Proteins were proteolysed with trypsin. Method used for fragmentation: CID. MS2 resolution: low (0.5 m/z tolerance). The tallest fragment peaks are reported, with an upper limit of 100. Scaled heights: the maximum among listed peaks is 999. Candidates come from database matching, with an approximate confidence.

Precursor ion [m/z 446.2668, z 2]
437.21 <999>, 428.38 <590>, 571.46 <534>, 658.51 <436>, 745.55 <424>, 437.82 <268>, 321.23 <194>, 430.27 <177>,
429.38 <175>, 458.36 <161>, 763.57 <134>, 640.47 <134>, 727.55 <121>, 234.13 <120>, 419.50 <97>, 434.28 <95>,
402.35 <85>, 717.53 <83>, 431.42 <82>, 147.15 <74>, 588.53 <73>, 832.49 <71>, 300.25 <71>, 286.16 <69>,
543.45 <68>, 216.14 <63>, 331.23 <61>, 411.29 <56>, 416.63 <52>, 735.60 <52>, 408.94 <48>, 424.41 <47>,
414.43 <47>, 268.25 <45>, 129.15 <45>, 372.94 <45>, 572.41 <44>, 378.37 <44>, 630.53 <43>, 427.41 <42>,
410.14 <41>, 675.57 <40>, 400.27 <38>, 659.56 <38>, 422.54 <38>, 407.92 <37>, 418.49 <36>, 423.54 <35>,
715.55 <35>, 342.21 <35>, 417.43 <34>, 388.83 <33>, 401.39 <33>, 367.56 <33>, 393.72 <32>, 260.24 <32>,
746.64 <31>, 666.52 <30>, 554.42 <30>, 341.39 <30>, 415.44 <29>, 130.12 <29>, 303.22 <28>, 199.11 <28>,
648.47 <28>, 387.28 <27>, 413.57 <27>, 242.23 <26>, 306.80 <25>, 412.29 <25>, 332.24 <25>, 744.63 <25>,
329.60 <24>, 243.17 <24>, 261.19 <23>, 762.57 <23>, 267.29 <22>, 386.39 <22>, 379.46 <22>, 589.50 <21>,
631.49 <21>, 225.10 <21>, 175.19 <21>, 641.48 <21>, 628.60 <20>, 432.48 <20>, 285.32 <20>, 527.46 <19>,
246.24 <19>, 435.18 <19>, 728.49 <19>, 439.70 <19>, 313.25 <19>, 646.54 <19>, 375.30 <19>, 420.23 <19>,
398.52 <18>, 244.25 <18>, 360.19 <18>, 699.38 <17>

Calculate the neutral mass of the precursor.
Neutral mass: 890.519 Da; formula: (m/z − 1.00728) × 2.

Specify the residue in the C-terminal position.
K = lysine.

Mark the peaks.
[(147.15, "y1 +K"), (234.13, "y2 +S"), (321.23, "y3 +S"), (434.28, "y4 +L"), (648.47, "y6 +TI"), (458.36, "b4"), (571.46, "b5 +L"), (658.51, "b6 +S"), (745.55, "b7 +S"), (303.22, "y3-H2O"), (554.42, "b5-NH3"), (640.47, "b6-H2O"), (727.55, "b7-H2O"), (717.53, "a7 or y7-H2O"), (437.21, "precursor-H2O²⁺"), (435.18, "y4 13C"), (572.41, "b5 13C"), (659.56, "b6 13C"), (746.64, "b7 13C")]

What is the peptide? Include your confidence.
RSTILSSK
Assignment confidence: 0.99